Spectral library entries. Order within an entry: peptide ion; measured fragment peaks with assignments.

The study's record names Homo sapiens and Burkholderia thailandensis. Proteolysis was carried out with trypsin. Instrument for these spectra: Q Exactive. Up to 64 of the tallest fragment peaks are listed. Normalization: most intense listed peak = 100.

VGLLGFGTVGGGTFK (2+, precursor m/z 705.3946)
120.081 14 imm. F
129.103 4 a(2)
130.087 3 y(1)-NH3
136.076 2
143.118 4 int. GL-CO
147.113 6 y(1)
157.098 11 b(2)
169.097 3
171.113 7 int. GL
185.131 2
188.140 3
199.181 6 int. LL-CO
214.118 2 int. VGG
225.159 17
227.176 5 int. LL
228.134 3
239.175 4
242.186 3 a(3)
255.109 2
259.145 3
270.181 71 b(3)
284.196 9 int. GLL
294.181 6 y(2)
299.208 7
327.203 9
338.244 3
341.218 4 int. GLLG
355.271 15 a(4)
359.649 2
372.226 3
383.264 5 b(4)
386.244 3
395.268 4
412.294 9 a(5)
434.243 2 y(4)-H2O
440.286 4 b(5)
446.276 7
452.250 6 y(4)
458.236 3
460.292 5
469.243 2
474.271 4
476.746 3 y(10)-H2O++
485.309 4
509.272 8 y(5)
514.339 3
548.289 3
559.360 5
561.801 3 y(12)-H2O++
566.293 28 y(6)
570.810 4 y(12)++
659.312 3
665.359 12 y(7)
696.887 3
766.410 10 y(8)
805.419 5 y(9)-H2O
823.432 54 y(9)
952.473 4
970.500 29 y(10)
1009.515 12 y(11)-H2O
1027.522 100 y(11)
1122.589 4 y(12)-H2O
1140.605 24 y(12)
1254.732 3
Probability correct: 0.99

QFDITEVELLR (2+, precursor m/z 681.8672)
101.072 7 a(1)
119.049 4
120.081 13 imm. F
129.102 4
130.065 7
136.076 3
147.113 3
158.093 2 y(1)-NH3
175.119 21 y(1)
183.077 4
186.092 4
187.145 2 int. IT-CO
197.129 2 int. IT-H2O
200.104 5
201.087 2
201.124 11 int. DI-CO
203.119 3
215.140 4 int. IT
229.118 3 int. DI
230.129 21
231.114 24
243.135 2 int. EL
248.139 26 a(2)
258.124 12 b(2)-H2O
259.107 13 b(2)-NH3
271.177 2 y(2)-NH3
276.134 11 b(2)
288.203 7 y(2)
312.156 2 int. DIT-H2O
330.167 4 int. DIT
373.151 22 b(3)-H2O
374.133 15 b(3)-NH3
391.161 11 b(3)
401.286 11 y(3)
441.207 3
458.241 4
459.223 13
476.251 3
486.234 7 b(4)-H2O
487.220 4 b(4)-NH3
530.331 17 y(4)
567.361 4
569.270 3
570.257 8
588.267 10 b(5)-NH3
616.407 2
629.399 30 y(5)
663.862 5
664.350 3
672.862 68 precursor-H2O++
673.363 69 precursor-H2O++ isotope
699.299 3
729.488 2
740.428 5 y(6)-H2O
758.440 35 y(6)
780.448 3
780.955 4
841.480 2 y(7)-H2O
859.489 100 y(7)
972.574 19 y(8)
1057.522 2 b(9)-H2O
1058.642 3
1087.600 48 y(9)
1234.661 5 y(10)
Probability correct: 0.99